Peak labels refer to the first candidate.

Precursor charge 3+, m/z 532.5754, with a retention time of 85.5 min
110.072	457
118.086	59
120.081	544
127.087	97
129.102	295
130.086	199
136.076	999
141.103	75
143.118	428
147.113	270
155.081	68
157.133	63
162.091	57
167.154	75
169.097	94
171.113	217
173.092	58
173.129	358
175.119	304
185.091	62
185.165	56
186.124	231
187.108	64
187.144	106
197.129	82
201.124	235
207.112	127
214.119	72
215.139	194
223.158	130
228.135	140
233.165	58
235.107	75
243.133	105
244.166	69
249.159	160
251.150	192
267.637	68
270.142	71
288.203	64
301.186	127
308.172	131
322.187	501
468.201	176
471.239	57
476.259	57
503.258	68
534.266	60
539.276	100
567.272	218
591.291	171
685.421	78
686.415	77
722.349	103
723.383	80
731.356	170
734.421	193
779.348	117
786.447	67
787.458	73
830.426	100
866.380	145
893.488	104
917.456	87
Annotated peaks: Imm-Y (136.076); Imm-F (120.081); y2 (322.187); Imm-H (110.072); internal IG-28 (143.118); y1 (175.119); b5 (567.272); internal IG (171.113); b2 (251.150); b4 (468.201); y5 (591.291); y8 (866.380); b3 (308.172); a2 (223.158); y7 (779.348); a5 (539.276); internal GP-28 (127.087); y4^2 (267.637); internal GP (155.081); y4 (534.266)
Putative IDs:
- HIGC[Carbamidomethyl]VYSGMGPDFR [very strong, 99%]
PTMs: carbamidomethylation on C4
Elemental formula: C69H102N20O20S2
Calculated monoisotopic mass: 1594.7021 Da
Precursor error: +1.4 ppm
Explained intensity: 51%
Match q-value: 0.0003
From protein: Proteasome subunit alpha type-2 (pas-2, Q27488)
Protein's organism: Caenorhabditis elegans

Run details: Species listed for the study: Caenorhabditis elegans and Homo sapiens. Proteins were proteolysed with trypsin. The peptide ions were fragmented by HCD; the mass spectrometer was Q Exactive HF.